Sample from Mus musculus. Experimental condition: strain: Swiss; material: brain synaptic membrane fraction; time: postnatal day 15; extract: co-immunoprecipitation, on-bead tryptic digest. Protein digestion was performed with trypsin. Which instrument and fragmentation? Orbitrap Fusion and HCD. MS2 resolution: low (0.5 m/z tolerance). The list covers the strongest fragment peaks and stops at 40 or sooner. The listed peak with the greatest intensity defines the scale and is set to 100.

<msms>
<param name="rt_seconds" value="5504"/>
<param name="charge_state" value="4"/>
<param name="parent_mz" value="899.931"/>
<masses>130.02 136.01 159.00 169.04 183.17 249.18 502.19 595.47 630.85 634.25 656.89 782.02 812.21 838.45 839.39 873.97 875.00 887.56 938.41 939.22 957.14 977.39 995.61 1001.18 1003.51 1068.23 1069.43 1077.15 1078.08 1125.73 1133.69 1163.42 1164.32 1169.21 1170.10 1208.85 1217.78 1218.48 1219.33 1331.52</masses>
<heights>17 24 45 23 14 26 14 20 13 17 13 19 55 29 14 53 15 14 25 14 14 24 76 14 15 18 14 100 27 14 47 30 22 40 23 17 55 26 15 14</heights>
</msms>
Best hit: IYNKDPMDWPALYNEALEEDADRVVVNNFR
Confidence in the match: 0.90
Mods: none
Calculated monoisotopic mass: 3595.7042 Da
Explained intensity: 71%
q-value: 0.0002
Protein: Melanoma-associated antigen E1 (Magee1, Q6PCZ4)
Position in protein: 643-672
Precursor neutral mass: 3595.695 Da
Residues the ladder does not order: I1-D5, P6-D8, E18-D20, A21-D22, R23-R30
Fragment ions:
mz,ion
136.01,imm(Y)
159.00,imm(W)
249.18,a2
502.19,b4-NH3 or y8^2+
595.47,y10^2+
630.85,b10^2+
634.25,b5
782.02,y13^2+
812.21,y21^3+
838.45,y14^2+
873.97,y15^2+
938.41,y16^2+
977.39,b8
995.61,y17^2+
1003.51,y8
1077.15,y18^2+
1133.69,y19^2+
1163.42,b9
1164.32,b9 M+1
1169.21,y20^2+
1217.78,y21^2+
1331.52,b11